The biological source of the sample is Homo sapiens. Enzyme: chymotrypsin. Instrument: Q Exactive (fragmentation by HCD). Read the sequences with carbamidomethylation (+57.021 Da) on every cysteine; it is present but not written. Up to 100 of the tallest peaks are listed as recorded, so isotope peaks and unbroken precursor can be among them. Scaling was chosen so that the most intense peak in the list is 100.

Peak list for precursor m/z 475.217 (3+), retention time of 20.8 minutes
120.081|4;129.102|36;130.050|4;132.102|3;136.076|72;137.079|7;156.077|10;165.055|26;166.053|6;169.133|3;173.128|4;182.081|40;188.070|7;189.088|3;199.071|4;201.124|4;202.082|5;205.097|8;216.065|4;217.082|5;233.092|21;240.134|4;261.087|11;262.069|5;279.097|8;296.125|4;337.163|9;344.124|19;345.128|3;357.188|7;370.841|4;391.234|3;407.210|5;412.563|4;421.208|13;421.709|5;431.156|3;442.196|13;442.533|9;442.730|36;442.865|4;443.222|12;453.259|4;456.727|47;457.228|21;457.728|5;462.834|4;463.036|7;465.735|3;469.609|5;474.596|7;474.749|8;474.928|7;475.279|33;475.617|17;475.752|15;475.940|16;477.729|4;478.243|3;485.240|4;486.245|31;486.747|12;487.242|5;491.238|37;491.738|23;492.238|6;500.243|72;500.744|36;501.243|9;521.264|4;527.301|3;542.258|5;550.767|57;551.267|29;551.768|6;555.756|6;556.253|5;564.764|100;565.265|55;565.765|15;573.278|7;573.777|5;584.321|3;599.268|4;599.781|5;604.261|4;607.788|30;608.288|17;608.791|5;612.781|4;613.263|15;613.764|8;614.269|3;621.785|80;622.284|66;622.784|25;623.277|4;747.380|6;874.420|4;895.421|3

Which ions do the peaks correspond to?
136.08 → imm Y
137.08 → imm Y iso1
182.08 → y1
189.09 → internal SE-CO
199.07 → internal SE-H2O
217.08 → internal SE
240.13 → internal PAA
279.10 → y2-NH3
296.13 → y2
337.16 → b5 2+
357.19 → b3
421.21 → b7 2+
421.71 → b7 2+ iso1
456.73 → b8 2+
457.23 → b8 2+ iso1
457.73 → b8 2+ iso2
491.24 → b9-H2O 2+
491.74 → b9-H2O 2+ iso1
492.24 → b9-H2O 2+ iso2
500.24 → b9 2+
500.74 → b9 2+ iso1
501.24 → b9 2+ iso2
555.76 → b10-H2O 2+
556.25 → b10-H2O 2+ iso1
564.76 → b10 2+
565.27 → b10 2+ iso1
565.77 → b10 2+ iso2
612.78 → b11-H2O 2+
621.79 → b11 2+
622.28 → b11 2+ iso1
622.78 → b11 2+ iso2
895.42 → b8-NH3

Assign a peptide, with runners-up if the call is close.
RAECRPAASENY
Chance of being right: 99%

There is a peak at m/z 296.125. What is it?
m/z 296.125 is due to y2, that is, the last 2 residues (NY), charge 1+.

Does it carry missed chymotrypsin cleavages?
It has none.

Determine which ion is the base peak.
Ion: b10 2+. m/z: 564.764. Corresponds to the first 10 residues (RAECRPAASE), charge 2+.

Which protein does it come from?
General transcription factor IIF subunit 2 (GTF2F2, P13984), residues 113 to 124.